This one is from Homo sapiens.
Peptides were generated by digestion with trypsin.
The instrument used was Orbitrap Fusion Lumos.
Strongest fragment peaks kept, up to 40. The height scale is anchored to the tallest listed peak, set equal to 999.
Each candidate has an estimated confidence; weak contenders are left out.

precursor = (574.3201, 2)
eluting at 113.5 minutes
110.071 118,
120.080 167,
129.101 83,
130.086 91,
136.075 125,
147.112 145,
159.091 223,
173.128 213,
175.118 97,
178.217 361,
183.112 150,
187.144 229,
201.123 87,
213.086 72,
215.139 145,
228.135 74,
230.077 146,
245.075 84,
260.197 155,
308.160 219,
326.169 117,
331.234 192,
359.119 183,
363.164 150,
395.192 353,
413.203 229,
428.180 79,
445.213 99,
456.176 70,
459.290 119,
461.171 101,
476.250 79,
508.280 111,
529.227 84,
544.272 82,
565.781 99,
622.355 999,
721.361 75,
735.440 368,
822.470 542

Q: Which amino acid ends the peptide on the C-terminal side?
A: K = lysine.

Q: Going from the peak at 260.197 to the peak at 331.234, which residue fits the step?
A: The residue matching the gap of 71.037 is alanine (A), residue mass 71.037.

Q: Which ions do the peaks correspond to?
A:
m/z 622.355: y5
m/z 822.470: y7
m/z 735.440: y6
m/z 395.192: b4-H2O
m/z 413.203: b4
m/z 187.144: TL-CO internal
m/z 308.160: b3-H2O
m/z 173.128: LS-CO internal
m/z 331.234: y3
m/z 260.197: y2
m/z 183.112: LS-H2O internal
m/z 363.164: YQA internal
m/z 147.112: y1
m/z 215.139: TL internal
m/z 136.075: imm(Y)
m/z 459.290: y4
m/z 326.169: b3
m/z 508.280: b5-H2O
m/z 130.086: y1-NH3
m/z 201.123: LS internal
m/z 129.101: y1-H2O
m/z 476.250: IYQA internal
m/z 213.086: b2

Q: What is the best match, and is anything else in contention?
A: (-17.03)-QTLSIYQALK, high

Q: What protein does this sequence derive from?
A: Plectin (PLEC, Q15149), residues 3839 to 3848.

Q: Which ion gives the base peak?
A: m/z 622.355 = y5; the last 5 residues (YQALK), charge 1+.

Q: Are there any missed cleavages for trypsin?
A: Missed cleavages: none.